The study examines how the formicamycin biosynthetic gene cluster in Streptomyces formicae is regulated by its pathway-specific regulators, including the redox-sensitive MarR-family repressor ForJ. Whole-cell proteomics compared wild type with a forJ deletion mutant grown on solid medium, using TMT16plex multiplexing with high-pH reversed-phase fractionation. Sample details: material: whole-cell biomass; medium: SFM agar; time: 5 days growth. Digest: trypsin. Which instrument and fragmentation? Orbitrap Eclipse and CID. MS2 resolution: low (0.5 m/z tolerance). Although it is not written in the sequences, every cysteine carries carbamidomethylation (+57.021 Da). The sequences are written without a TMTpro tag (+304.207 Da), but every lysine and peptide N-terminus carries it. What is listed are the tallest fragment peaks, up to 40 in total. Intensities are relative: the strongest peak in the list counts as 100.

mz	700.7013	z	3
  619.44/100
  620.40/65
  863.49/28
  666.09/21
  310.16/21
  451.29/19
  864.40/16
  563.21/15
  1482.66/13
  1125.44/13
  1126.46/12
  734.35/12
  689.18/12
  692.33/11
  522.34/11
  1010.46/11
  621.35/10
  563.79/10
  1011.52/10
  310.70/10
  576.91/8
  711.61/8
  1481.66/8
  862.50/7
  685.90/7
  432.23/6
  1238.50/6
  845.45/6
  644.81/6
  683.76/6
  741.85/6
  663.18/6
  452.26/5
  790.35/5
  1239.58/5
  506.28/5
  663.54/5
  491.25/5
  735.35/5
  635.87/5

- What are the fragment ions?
  y3++ = 310.16 | y1 = 451.29 | y1 isotope = 452.26 | y2 = 522.34 | b7++ = 563.21 | y3 or y8++ = 619.44 | b3 = 663.18 | y9++ = 683.76 | b4 = 734.35 | b4 isotope = 735.35 | b11++ = 790.35 | y5 = 862.50 | b5 = 863.49 | b5 isotope = 864.40 | b6 = 1010.46 | b7 = 1125.44 | b8 = 1238.50 | b8 isotope = 1239.58 | b10 = 1481.66

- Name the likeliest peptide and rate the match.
  DGWAEFDLDQPAK
Confidence in the match: 99%
Not ruled out: nothing close